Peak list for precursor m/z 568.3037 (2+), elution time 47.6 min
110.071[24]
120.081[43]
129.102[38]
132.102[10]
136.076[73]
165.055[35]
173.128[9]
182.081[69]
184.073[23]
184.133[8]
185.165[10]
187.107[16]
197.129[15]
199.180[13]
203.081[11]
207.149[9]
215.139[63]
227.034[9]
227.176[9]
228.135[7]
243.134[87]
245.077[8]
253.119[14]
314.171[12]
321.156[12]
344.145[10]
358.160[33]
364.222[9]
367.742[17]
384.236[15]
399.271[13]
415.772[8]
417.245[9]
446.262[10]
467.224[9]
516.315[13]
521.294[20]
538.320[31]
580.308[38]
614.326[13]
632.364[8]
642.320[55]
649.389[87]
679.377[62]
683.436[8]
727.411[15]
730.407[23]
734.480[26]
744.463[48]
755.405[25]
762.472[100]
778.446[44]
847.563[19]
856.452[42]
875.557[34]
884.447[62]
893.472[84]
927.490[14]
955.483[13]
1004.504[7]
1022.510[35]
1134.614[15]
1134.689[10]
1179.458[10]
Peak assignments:
182.08  y1 +Y
467.22  y3 +ER
580.31  y4 +I
679.38  y5 +V
778.45  y6 +V
893.47  y7 +D
1022.51  y8 +E
243.13  b2 +LE
358.16  b3 +D
321.16  y2-NH3
1004.50  y8-H2O
215.14  a2
314.17  int DVV
344.15  int EDV
136.08  imm Y
Assignment: LEDVVIERY
How sure: 99%
PTMs: none
Chemical formula: C51H82N12O17
Calculated monoisotopic mass: 1134.5921 Da
Mass error: +0.7 ppm
Intensity explained: 37%
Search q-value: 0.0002
Protein's organism: Homo sapiens

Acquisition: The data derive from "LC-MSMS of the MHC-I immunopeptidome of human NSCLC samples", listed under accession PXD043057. The biological source of the sample is Homo sapiens. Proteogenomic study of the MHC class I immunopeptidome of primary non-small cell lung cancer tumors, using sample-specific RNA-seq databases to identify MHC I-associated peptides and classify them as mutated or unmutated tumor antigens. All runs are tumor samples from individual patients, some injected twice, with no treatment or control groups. Recorded for this sample: material: lung tumor tissue; clinical group: non-small cell lung carcinoma; extract: MHC class I immunoprecipitation (W6/32), eluted peptides. The peptides were measured without protease digestion. Note that the instrument was orbitrap.